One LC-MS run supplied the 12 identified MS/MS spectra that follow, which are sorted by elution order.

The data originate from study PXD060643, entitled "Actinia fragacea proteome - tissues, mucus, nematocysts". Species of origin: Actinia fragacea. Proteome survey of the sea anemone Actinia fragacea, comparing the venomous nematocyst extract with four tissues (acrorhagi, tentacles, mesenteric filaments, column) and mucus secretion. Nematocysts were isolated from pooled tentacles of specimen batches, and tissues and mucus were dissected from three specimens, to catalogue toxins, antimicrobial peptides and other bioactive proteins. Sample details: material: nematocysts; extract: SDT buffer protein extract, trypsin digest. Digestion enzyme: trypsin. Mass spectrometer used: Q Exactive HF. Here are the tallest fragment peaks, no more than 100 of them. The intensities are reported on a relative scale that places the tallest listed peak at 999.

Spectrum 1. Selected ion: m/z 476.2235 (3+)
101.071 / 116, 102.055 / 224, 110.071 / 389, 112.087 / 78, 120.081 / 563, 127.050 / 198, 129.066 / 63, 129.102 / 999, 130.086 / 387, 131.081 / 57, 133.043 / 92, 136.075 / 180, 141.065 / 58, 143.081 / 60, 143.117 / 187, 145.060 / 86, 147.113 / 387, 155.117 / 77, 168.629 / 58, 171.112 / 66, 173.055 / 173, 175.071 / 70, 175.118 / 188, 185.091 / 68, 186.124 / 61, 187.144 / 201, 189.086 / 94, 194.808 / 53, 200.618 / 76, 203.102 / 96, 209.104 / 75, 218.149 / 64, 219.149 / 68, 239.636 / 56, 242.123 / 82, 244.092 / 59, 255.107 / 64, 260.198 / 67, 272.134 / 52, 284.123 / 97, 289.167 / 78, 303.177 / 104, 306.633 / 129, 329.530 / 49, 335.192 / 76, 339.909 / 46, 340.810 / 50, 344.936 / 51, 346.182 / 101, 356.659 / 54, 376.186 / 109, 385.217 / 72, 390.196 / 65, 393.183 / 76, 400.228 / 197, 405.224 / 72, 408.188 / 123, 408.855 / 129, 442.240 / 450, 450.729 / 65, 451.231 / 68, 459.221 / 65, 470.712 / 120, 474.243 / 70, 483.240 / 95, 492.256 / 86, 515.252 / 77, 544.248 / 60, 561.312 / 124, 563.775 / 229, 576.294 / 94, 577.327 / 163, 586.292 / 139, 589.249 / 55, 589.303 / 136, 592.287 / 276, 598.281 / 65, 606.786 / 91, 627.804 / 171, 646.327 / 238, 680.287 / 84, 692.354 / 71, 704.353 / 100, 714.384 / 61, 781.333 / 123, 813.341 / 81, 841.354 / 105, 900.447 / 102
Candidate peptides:
* TTHFVEGGDHGNR (very likely, 90%)
Order not fixed by the main ion series: G7-D9, G11-N12
Peaks accounted for:
175.118	y1
346.182	y3
483.240	y4
242.123	y4++
356.659	y7++
841.354	y8
470.712	y9++
544.248	y10++
408.855	y11+++
203.102	b2
586.292	b5
272.134	y2-NH3
185.091	b2-H2O
102.055	E immonium
110.071	H immonium
112.087	R-NH3 immonium
120.081	F immonium

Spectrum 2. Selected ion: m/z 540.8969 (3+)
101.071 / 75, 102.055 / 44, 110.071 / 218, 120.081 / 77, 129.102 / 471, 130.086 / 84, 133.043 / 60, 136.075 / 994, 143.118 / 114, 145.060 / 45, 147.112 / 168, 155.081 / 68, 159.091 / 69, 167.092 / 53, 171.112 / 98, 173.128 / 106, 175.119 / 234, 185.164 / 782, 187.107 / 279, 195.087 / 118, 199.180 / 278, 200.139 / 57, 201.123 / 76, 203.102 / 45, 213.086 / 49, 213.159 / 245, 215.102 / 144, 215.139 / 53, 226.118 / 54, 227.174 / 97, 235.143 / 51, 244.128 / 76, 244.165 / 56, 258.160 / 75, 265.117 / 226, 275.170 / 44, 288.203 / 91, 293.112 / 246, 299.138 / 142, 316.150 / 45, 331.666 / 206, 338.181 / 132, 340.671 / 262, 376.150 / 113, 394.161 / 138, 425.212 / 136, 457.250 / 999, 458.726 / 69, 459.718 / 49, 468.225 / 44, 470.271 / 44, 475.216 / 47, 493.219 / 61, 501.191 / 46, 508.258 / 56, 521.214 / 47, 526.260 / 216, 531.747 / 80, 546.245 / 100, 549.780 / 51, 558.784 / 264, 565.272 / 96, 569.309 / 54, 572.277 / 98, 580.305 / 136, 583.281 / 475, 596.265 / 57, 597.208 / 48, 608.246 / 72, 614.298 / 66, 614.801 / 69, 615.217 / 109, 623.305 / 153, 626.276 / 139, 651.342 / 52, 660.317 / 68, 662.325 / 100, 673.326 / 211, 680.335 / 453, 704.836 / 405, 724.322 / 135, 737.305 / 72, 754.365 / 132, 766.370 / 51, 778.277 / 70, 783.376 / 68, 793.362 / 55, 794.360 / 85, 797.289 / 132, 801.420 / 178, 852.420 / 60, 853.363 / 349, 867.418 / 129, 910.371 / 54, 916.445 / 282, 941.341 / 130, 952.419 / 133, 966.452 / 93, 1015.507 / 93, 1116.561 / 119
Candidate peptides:
* YYGHSMSDPGTSYR (near certain, 99%)
Order not fixed by the main ion series: Y1-H4, M6-D8
Peaks accounted for:
175.119	y1
338.181	y2
425.212	y3
526.260	y4
583.281	y5
680.335	y6
340.671	y6++
521.214	b4
608.246	b5
941.341	b8
565.272	y5-H2O
662.325	y6-H2O
331.666	y6-H2O++
299.138	a2
493.219	a4
110.071	H immonium
136.075	Y immonium
Further peaks fit a co-eluting peptide: IVYETVDKTDPNAR (3+), giving b2 213.159, y4 457.250, y5 572.277, y6 673.326, y7 801.420, y8 916.445, y9 1015.507, y10 1116.561

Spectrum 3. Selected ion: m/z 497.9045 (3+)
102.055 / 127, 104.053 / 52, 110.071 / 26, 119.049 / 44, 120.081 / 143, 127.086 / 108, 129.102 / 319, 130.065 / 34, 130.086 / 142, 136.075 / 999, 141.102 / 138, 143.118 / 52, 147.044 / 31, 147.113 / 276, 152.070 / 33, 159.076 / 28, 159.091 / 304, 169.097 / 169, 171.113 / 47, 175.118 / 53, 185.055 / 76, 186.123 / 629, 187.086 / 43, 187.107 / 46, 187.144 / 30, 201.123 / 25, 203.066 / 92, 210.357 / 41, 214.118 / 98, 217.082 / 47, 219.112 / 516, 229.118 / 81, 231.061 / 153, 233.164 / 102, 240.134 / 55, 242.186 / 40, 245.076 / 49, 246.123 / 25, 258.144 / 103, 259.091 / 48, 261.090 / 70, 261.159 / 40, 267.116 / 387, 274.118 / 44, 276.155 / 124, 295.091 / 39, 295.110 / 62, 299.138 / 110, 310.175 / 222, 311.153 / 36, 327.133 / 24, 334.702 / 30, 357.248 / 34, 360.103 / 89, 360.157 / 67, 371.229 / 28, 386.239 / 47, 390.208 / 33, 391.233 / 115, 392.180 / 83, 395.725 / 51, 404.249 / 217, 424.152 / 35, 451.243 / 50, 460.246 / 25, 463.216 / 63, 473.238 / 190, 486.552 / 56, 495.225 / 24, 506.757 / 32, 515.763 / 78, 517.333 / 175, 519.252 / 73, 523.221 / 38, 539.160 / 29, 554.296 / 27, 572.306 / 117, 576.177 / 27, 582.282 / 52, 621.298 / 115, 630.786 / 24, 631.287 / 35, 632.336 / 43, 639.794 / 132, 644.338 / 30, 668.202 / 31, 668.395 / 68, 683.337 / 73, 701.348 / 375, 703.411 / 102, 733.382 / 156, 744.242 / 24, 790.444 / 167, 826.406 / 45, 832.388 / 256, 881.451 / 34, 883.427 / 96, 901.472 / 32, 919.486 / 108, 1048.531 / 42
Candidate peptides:
* NVDDEESWIKEK (near certain, 99%)
Order not fixed by the main ion series: N1-V2
Peaks accounted for:
147.113	y1
276.155	y2
404.249	y3
517.333	y4
703.411	y5
790.444	y6
395.725	y6++
919.486	y7
460.246	y7++
1048.531	y8
582.282	y9++
639.794	y10++
214.118	b2
129.102	y1-H2O
130.086	y1-NH3
258.144	y2-H2O
386.239	y3-H2O
901.472	y7-H2O
451.243	y7-H2O++
515.763	y8-H2O++
630.786	y10-H2O++
631.287	y10-NH3++
186.123	a2
360.103	int(DDE)
371.229	int(IKE)
102.055	E immonium
159.091	W immonium

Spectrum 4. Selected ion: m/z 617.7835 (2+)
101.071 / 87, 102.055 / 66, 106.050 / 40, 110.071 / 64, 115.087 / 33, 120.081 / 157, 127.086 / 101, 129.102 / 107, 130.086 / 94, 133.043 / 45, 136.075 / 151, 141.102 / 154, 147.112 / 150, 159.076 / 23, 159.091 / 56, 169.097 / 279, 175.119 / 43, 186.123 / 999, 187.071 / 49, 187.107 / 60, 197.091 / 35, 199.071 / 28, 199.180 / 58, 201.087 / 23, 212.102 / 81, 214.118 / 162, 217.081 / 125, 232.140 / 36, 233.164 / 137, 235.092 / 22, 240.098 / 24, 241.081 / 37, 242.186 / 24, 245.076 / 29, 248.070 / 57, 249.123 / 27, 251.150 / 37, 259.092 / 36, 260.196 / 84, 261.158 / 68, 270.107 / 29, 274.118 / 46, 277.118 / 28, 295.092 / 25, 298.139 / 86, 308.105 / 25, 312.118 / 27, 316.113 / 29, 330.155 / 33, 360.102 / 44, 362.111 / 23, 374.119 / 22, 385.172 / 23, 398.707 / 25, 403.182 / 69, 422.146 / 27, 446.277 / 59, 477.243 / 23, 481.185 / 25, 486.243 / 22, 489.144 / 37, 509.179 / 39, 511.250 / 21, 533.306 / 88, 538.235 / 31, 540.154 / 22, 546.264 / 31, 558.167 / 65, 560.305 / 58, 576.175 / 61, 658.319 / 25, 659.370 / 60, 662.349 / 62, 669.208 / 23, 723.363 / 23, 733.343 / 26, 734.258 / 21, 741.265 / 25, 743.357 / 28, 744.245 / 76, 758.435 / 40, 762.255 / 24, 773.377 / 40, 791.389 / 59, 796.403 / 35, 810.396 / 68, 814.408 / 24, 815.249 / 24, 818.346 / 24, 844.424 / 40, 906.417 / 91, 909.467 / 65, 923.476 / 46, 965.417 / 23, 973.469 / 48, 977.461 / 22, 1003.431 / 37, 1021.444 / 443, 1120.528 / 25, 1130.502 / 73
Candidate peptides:
* NVDDEESWIK (near certain, 99%)
Order not fixed by the main ion series: N1-V2
Peaks accounted for:
147.112	y1
260.196	y2
446.277	y3
533.306	y4
662.349	y5
791.389	y6
906.417	y7
1021.444	y8
214.118	b2
129.102	y1-H2O
130.086	y1-NH3
242.186	y2-H2O
773.377	y6-H2O
1003.431	y8-H2O
197.091	b2-NH3
312.118	b3-NH3
186.123	a2
360.102	int(DDE)
374.119	int(DEE)
489.144	int(DDEE)
102.055	E immonium
159.091	W immonium

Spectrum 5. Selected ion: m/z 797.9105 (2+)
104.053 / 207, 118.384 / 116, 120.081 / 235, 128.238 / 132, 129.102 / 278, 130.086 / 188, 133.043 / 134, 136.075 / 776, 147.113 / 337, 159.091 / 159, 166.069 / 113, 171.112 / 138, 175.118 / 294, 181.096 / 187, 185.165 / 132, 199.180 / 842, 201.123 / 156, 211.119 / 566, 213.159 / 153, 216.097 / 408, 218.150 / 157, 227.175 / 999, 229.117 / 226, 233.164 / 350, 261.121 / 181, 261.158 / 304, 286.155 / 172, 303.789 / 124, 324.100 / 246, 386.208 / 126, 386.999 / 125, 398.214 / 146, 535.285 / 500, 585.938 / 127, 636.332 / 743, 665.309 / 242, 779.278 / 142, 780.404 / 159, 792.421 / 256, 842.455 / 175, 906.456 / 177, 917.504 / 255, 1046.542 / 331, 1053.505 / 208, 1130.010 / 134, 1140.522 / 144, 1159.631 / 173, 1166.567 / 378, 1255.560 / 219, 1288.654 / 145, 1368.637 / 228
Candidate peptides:
* LLLDSM(+15.99)NGVTGPYAK (near certain, 99%)
Order not fixed by the main ion series: G8-V9, G11-Y13
Peaks accounted for:
147.113	y1
218.150	y2
535.285	y5
636.332	y6
792.421	y8
906.456	y9
1053.505	y10
1140.522	y11
1255.560	y12
1368.637	y13
227.175	b2
129.102	y1-H2O
130.086	y1-NH3
201.123	y2-NH3
199.180	a2
229.117	int(LD)
261.121	int(PY)
104.053	M immonium
136.075	Y immonium

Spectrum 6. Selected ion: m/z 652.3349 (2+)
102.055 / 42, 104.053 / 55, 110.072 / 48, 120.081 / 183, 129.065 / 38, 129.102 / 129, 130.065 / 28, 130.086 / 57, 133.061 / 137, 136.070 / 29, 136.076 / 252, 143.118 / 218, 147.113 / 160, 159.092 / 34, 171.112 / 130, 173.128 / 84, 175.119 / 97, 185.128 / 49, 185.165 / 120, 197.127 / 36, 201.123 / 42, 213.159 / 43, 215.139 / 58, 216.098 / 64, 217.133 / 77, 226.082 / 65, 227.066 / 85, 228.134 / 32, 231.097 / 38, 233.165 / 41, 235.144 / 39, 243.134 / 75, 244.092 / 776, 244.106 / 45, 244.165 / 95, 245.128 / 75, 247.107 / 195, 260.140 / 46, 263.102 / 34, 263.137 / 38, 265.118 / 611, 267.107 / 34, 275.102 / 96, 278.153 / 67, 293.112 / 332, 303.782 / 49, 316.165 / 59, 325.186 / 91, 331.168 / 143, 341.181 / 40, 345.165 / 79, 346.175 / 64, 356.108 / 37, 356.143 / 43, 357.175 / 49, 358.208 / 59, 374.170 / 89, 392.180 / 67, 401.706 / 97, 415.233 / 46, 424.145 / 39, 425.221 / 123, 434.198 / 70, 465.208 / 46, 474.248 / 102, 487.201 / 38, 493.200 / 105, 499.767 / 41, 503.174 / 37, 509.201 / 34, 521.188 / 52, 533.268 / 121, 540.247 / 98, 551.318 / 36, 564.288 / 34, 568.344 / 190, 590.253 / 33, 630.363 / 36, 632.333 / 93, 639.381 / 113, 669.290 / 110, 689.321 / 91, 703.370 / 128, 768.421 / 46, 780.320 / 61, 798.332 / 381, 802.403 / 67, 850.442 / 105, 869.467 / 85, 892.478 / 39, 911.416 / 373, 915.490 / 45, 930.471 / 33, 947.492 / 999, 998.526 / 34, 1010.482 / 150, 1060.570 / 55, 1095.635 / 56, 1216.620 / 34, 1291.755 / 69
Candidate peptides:
* DQLPFAVVGSDR (near certain, 99%)
Order not fixed by the main ion series: D1-Q2, G9-D11
Peaks accounted for:
175.119	y1
434.198	y4
533.268	y5
632.333	y6
703.370	y7
850.442	y8
947.492	y9
474.248	y9++
1060.570	y10
244.092	b2
357.175	b3
930.471	y9-NH3
226.082	b2-H2O
227.066	b2-NH3
216.098	a2
316.165	int(PFA)
415.233	int(PFAV)
120.081	F immonium
Further peaks fit a co-eluting peptide: EYVIEEDFMK (2+), giving y1 147.113, y2 278.153, b2 293.112, b3 392.180, y3 425.221, y4 540.247, y5 669.290, y6 798.332, y7 911.416, y8 1010.482

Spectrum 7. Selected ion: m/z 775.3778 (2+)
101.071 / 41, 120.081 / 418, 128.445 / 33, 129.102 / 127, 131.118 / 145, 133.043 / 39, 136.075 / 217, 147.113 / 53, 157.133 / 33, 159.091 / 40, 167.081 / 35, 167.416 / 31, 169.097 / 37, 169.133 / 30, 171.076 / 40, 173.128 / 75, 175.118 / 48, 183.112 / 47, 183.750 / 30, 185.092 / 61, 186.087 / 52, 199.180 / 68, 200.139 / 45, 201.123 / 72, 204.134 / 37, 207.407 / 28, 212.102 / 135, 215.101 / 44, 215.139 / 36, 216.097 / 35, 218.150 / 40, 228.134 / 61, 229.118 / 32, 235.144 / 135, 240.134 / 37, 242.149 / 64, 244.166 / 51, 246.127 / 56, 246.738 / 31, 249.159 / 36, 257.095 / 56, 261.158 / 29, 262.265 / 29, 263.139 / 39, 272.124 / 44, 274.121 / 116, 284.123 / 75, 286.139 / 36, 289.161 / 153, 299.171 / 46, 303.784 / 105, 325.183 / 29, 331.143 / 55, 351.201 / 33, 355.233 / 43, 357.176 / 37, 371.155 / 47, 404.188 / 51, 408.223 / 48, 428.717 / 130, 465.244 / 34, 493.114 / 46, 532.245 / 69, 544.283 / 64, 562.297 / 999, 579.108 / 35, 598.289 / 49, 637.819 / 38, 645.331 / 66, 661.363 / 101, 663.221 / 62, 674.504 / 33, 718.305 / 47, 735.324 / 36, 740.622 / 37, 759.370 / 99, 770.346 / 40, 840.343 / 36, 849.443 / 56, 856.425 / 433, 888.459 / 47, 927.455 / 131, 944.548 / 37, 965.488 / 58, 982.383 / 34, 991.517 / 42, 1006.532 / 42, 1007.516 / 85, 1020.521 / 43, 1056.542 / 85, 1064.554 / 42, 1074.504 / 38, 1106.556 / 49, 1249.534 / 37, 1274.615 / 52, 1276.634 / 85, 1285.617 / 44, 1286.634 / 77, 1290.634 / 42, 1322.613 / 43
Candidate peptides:
* LC(+57.02)GC(+57.02)DGILVPGGFGK (near certain, 99%)
Order not fixed by the main ion series: L1-C2, C4-D5
Peaks accounted for:
147.113	y1
204.134	y2
351.201	y3
408.223	y4
465.244	y5
562.297	y6
661.363	y7
944.548	y10
1276.634	y13
274.121	b2
331.143	b3
663.221	b6
129.102	y1-H2O
246.127	a2
212.102	int(PGG)
286.139	int(DGI)
493.114	int(C(+57.02)GC(+57.02)D)
120.081	F immonium
133.043	C(cam) immonium
Further peaks fit a co-eluting peptide: YGIDATNVGDEGGFAPNIQDNR (3+), giving y1 175.118, y2 289.161, y3 404.188, y4 532.245, y5 645.331, b7 735.324, y6 759.370, y7 856.425, y8 927.455, b13 1249.534

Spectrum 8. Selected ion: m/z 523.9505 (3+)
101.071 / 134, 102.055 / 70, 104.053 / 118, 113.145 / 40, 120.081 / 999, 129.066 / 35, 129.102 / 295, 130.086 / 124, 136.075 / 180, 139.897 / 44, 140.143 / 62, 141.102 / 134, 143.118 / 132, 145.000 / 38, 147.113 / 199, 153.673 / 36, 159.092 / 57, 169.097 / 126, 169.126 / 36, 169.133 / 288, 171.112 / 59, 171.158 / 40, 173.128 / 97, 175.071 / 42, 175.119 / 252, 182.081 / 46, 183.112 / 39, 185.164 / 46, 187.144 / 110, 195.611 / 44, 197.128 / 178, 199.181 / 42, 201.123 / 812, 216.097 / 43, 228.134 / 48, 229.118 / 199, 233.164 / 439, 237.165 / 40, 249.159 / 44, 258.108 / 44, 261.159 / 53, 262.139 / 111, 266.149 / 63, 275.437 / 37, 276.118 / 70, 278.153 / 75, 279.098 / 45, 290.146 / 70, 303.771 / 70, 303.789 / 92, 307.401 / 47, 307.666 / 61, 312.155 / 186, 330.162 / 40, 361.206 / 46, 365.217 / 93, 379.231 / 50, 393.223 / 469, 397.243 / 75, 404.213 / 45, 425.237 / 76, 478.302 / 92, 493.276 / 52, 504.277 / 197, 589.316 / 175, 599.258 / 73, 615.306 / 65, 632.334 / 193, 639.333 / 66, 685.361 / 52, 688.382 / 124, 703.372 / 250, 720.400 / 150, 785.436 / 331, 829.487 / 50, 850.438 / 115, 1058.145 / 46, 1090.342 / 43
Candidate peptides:
* VPPAINQFAQTLDR (near certain, 99%)
Order not fixed by the main ion series: V1-P2, P3-A4, N6-Q7, T11-L12
Peaks accounted for:
175.119	y1
290.146	y2
504.277	y4
632.334	y5
703.372	y6
850.438	y7
197.128	b2
365.217	b4
478.302	b5
720.400	b7
615.306	y5-NH3
307.666	y5-H2O++
685.361	y6-H2O
169.133	a2
266.149	int(PPA)
379.231	int(PPAI)
493.276	int(PPAIN)
101.071	Q immonium
120.081	F immonium

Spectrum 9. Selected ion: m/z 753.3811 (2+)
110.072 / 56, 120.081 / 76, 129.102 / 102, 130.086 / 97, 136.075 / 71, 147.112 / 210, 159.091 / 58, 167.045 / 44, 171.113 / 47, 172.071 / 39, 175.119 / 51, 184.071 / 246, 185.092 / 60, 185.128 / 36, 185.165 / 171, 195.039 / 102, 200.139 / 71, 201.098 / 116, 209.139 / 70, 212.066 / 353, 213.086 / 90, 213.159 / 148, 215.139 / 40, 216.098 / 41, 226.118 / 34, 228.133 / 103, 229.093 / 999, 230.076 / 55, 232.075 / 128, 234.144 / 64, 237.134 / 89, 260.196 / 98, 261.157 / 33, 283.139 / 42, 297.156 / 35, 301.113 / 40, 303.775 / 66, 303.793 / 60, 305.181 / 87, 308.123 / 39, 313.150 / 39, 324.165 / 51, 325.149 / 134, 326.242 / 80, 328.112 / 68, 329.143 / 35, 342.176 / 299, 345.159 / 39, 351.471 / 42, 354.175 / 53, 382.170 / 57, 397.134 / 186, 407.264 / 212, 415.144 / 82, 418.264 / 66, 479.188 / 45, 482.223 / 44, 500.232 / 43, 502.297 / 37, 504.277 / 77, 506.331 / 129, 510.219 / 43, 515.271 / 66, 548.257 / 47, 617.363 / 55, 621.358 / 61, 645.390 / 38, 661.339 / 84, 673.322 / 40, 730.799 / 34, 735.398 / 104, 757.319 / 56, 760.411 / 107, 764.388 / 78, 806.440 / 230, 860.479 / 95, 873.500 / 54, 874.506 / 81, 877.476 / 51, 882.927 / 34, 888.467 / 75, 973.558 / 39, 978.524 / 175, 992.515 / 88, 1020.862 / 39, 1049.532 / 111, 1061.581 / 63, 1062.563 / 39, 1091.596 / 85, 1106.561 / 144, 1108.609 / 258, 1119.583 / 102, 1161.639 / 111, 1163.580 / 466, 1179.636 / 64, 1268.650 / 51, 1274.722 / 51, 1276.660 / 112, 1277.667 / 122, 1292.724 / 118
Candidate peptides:
* DPDSITLFDVQQK (very likely, 90%)
Order not fixed by the main ion series: D1-P2, F8-D9, V10-Q12
Peaks accounted for:
147.112	y1
502.297	y4
764.388	y6
877.476	y7
978.524	y8
1091.596	y9
213.086	b2
328.112	b3
415.144	b4
129.102	y1-H2O
130.086	y1-NH3
397.134	b4-H2O
510.219	b5-H2O
185.092	a2
120.081	F immonium
Further peaks fit a co-eluting peptide: NNLGGGWANDVFIK (2+), giving b2 229.093, y2 260.196, b3 342.176, y3 407.264, y4 506.331, y5 621.358, y6 735.398, y7 806.440, y8 992.515, y9 1049.532, y10 1106.561, y11 1163.580, y12 1276.660

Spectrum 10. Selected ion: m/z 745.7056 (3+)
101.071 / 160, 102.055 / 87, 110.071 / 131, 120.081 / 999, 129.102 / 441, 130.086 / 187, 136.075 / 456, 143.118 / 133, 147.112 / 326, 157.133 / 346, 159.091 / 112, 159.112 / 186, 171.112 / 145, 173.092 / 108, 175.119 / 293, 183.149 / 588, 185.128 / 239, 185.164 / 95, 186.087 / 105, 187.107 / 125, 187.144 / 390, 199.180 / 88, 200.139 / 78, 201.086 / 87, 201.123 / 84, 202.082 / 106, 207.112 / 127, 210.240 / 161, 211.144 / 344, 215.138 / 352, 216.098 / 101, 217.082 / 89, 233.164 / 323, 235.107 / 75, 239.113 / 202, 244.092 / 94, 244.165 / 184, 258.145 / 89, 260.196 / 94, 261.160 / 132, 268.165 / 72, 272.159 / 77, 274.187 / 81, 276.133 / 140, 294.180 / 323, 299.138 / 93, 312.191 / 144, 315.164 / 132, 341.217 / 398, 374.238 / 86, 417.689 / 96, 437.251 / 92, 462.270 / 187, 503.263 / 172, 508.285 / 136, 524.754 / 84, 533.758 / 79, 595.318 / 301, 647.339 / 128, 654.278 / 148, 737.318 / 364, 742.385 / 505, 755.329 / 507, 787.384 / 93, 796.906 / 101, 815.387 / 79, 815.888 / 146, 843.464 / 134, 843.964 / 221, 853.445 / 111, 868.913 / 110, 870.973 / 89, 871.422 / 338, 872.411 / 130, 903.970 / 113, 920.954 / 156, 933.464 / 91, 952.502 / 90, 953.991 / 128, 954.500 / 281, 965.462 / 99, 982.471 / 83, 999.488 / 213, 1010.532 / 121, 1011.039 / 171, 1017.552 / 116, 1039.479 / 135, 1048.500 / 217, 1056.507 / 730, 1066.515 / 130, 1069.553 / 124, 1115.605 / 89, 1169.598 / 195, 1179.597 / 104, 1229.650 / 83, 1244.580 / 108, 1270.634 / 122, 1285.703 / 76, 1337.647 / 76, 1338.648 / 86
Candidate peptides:
* THTQDATPLTLGQEFSAYVR (near certain, 99%)
Order not fixed by the main ion series: T1-H2, T3-A6, P8-L9
Peaks accounted for:
175.119	y1
274.187	y2
437.251	y3
508.285	y4
595.318	y5
742.385	y6
871.422	y7
999.488	y8
1056.507	y9
1169.598	y10
1270.634	y11
239.113	b2
654.278	b6
755.329	b7
965.462	b9
1066.515	b10
533.758	b10++
1179.597	b11
982.471	y8-NH3
1039.479	y9-NH3
737.318	b7-H2O
417.689	b8-H2O++
1048.500	b10-H2O
524.754	b10-H2O++
272.159	int(TLG)
294.180	int(TPL-H2O)
312.191	int(TPL)
101.071	Q immonium
102.055	E immonium
110.071	H immonium
120.081	F immonium
136.075	Y immonium

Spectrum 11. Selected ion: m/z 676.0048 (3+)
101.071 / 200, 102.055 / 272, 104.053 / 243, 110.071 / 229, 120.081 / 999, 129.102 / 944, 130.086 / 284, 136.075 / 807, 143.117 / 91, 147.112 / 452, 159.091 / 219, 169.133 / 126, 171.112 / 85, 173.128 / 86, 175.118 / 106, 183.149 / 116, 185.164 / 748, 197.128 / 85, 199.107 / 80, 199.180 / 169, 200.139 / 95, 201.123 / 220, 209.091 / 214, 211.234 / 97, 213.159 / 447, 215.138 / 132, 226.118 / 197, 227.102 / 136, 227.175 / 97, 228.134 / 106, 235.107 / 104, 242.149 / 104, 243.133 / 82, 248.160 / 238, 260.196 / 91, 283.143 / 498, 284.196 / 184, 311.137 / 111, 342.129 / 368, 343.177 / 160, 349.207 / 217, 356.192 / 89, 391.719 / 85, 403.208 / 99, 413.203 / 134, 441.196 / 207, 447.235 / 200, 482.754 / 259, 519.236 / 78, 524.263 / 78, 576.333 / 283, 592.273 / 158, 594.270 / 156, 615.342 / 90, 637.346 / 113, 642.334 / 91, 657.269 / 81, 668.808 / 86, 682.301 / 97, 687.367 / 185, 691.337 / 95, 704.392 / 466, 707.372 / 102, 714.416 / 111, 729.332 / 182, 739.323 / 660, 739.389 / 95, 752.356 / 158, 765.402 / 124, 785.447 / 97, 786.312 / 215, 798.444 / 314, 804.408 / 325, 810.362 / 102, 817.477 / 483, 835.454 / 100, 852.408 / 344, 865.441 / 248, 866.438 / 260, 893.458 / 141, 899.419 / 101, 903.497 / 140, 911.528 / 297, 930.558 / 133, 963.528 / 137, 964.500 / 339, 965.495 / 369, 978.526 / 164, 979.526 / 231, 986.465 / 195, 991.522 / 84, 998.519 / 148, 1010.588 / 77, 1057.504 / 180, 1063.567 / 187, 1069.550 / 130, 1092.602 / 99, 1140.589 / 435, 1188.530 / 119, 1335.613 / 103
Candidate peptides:
* FYPEDVSEELIQNITTK (near certain, 99%)
Order not fixed by the main ion series: F1-Y2, P3-E9, N13-I14
Peaks accounted for:
147.112	y1
248.160	y2
349.207	y3
576.333	y5
704.392	y6
817.477	y7
930.558	y8
311.137	b2
129.102	y1-H2O
130.086	y1-NH3
687.367	y6-NH3
283.143	a2
342.129	int(PED)
356.192	int(IQN)
441.196	int(PEDV)
657.269	int(PEDVSE)
101.071	Q immonium
102.055	E immonium
120.081	F immonium
136.075	Y immonium
Further peaks fit a co-eluting peptide: IMAHAIQQAVLLGYNEEK (3+), giving y4 519.236, b5 524.263, b6 637.346, y5 682.301, y6 739.323, b7 765.402, y7 852.408, b8 893.458, b9 964.500, y8 965.495, b10 1063.567

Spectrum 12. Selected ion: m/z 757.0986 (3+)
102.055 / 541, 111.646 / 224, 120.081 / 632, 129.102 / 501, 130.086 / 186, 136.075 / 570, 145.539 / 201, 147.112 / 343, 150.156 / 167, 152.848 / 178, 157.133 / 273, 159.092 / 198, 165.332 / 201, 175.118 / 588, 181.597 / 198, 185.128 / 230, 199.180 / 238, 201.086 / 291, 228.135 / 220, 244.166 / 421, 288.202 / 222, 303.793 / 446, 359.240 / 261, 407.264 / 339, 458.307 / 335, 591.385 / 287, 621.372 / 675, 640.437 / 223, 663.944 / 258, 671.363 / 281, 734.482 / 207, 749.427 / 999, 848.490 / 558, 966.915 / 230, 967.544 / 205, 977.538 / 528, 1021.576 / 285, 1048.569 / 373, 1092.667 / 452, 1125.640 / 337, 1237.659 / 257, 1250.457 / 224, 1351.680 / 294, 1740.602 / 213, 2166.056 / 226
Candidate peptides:
* LAPPLVTLLSSEAEVQYVALR (near certain, 99%)
Order not fixed by the main ion series: L1-A2, P3-V6, T7-L9
Peaks accounted for:
175.118	y1
288.202	y2
359.240	y3
458.307	y4
621.372	y5
749.427	y6
848.490	y7
977.538	y8
1048.569	y9
1351.680	y12
185.128	b2
591.385	b6
1092.667	b11
157.133	a2
201.086	int(EA)
228.135	int(VQ)
407.264	int(PPLV)
102.055	E immonium
136.075	Y immonium